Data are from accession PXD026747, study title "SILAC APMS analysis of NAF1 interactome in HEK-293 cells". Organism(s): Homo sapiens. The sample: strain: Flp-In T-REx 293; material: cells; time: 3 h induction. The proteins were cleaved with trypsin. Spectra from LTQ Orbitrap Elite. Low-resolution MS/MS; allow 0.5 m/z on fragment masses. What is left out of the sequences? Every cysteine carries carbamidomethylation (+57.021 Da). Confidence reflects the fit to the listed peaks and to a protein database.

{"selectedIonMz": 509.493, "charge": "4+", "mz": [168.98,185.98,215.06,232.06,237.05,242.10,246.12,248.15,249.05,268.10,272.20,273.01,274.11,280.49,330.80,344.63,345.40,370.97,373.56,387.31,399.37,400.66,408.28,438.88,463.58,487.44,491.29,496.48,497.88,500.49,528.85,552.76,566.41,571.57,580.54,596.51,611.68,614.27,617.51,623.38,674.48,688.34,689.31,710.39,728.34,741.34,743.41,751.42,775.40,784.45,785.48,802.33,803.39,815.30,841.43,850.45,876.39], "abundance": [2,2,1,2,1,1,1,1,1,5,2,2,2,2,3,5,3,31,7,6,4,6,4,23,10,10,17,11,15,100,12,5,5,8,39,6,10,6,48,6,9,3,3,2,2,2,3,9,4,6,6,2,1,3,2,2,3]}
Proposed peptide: GQHEVHGMPSANTHNTWK[+4.0251]
How sure: 99%
Modifications: a SILAC label on K18; Formula: C86H123[2H]4N29O27S; Share of listed intensity explained: 35%; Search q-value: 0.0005; Protein: Stromal cell-derived factor 2-like protein 1 (SDF2L1, Q9HCN8); Protein positions: 184-201; Taxon: Homo sapiens; Measured neutral mass: 2033.943 Da
Annotation: y_5 (689.31); y_10++ (580.54); y_12++ (674.48); y_14+++ (528.85); y_16+++ (617.51); b_2 (185.98); b_6 (688.34); b_8 (876.39); b_8++ (438.88); b_9++ (487.44); b_11++ (566.41); b_7-NH3 (728.34); y_16-H2O+++ or y_16-NH3+++ (611.68)